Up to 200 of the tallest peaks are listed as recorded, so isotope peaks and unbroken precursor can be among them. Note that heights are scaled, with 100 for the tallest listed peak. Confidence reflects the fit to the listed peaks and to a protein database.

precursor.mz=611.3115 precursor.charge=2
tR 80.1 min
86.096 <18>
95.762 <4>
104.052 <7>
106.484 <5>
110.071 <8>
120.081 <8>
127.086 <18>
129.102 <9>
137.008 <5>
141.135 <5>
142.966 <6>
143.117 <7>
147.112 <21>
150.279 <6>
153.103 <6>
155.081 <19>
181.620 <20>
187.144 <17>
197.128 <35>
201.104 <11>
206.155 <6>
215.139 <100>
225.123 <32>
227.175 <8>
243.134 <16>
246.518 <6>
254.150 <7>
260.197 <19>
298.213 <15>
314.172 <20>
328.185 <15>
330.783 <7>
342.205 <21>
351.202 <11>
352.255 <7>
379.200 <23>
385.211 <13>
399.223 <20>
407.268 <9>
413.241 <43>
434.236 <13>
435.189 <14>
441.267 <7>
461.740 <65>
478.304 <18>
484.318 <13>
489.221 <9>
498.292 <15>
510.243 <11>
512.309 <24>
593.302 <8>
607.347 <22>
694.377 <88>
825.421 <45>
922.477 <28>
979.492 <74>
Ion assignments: 147.112 = y1 +K, 260.197 = y2 +I, 407.268 = y3 +F, 478.304 = y4 +A, 607.347 = y5 +E, 694.377 = y6 +S, 825.421 = y7 +M, 922.477 = y8 +P, 461.740 = y8^2, 979.492 = y9 +G, 243.134 = b2 +EL, 129.102 = y1-H2O, 225.123 = b2-H2O, 379.200 = b4-H2O, 510.243 = b5-H2O, 215.139 = a2, 127.086 = internal GP-CO, 155.081 = internal GP, 435.189 = internal SEAF, 86.096 = Imm-L/I, 104.052 = Imm-M, 120.081 = Imm-F
First choice: ELGPMSEAFIK [0.99]
Molecular formula: C55H88N12O17S | Calculated monoisotopic mass: 1220.6111 Da | Matched intensity: 61% | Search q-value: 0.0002 | Taxon: Arabidopsis thaliana | Peptide ends: one end was not made by the enzyme

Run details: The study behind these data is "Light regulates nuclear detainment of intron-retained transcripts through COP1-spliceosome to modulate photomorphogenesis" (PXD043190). Sample origin: Arabidopsis thaliana. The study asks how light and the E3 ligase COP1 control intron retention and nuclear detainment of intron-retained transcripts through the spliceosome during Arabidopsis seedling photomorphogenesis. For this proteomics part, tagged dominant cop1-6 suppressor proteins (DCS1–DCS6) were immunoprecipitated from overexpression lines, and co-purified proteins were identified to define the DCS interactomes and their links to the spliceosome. Recorded for this sample: genotype: DCS2 overexpression (YFP tag); treatment: immunoprecipitation bait DCS2 (YFP tag). Cleaved with trypsin. Instrument and fragmentation method: Orbitrap Fusion, HCD.